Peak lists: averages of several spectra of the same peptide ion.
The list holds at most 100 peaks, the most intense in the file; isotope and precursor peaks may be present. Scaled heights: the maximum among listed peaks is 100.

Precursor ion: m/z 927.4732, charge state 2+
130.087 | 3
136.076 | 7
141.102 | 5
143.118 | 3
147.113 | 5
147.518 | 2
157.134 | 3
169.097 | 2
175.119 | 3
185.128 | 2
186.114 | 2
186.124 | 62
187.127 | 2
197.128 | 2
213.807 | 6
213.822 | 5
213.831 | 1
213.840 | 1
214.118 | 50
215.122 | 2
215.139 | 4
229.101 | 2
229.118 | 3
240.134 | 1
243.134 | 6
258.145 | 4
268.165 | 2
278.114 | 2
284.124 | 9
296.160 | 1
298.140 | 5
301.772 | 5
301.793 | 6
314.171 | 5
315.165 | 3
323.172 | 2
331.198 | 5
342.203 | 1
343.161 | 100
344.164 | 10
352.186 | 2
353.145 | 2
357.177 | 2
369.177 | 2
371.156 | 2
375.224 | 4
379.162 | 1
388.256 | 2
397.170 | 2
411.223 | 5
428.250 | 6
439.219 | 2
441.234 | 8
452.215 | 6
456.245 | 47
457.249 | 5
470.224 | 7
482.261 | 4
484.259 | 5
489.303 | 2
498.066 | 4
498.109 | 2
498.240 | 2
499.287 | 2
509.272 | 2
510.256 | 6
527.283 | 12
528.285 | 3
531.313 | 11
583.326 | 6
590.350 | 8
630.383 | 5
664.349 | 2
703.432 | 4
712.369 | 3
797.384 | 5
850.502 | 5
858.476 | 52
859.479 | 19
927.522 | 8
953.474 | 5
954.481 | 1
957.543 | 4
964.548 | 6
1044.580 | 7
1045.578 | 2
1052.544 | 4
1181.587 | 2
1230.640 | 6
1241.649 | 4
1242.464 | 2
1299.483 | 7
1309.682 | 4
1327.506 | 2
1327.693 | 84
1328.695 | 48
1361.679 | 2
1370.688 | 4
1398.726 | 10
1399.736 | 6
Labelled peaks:
y1 +K 147.113
y4 +AGL 388.256
y5 +T 489.303
y6 +T 590.350
y7 +I 703.432
y8 +F 850.502
y9 +N 964.548
y11 +NY 1241.649
y12 +E 1370.688
b5 484.259
y1-NH3 130.087
imm(Y) 136.076
Sequence: [Propionamide]-NGAGIENYNFITTAGLK
Estimated confidence: highly likely, 90%
Modifications: propionamide on the N-terminus
Chemical formula: C82H128N22O27
Theoretical neutral mass: 1852.9319 Da
Bond coverage: 9 of 16
Order not shown by the fragments: N1-I5, N7-Y8, A14-L16

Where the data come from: The specimen is from Escherichia coli. Fragmentation type: HCD.